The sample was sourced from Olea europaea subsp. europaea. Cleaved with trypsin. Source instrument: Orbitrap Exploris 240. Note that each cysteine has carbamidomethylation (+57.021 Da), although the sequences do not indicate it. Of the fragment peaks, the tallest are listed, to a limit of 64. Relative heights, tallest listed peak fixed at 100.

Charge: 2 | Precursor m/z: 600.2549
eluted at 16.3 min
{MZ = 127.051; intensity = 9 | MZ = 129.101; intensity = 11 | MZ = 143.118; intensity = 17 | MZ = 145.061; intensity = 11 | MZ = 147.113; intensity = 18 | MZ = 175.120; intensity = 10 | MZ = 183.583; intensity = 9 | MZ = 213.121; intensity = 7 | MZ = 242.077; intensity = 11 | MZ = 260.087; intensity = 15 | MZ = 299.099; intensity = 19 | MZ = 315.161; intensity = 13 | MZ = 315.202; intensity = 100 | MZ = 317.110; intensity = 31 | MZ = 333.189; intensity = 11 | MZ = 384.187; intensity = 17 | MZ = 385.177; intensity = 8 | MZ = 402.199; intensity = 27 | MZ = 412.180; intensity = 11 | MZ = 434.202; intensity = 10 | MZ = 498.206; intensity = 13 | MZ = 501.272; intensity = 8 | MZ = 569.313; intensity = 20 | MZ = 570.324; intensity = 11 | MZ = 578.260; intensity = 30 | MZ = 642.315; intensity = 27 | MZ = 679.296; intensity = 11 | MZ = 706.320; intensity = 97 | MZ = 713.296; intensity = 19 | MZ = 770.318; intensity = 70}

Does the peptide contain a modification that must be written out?
Yes, as follows: oxidation on M11 and oxidation on M12.

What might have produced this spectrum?
GSDGIGAGSGM(+15.99)M(+15.99)K (high, 99%)

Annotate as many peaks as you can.
127.051 [b2-H2O] | 129.101 [y1-H2O] | 145.061 [b2] | 147.113 [y1] | 242.077 [b3-H2O] | 260.087 [b3] | 299.099 [b4-H2O] | 317.110 [b4] | 412.180 [b5-H2O] | 498.206 [y4] | 578.260 [y6-CH4SO] | 706.320 [y8-CH4SO] | 713.296 [y7] | 770.318 [y8]

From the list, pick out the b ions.
b2, b3 and b4.

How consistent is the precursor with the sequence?
The m/z calculates to 600.2552, so the error is -0.5 ppm.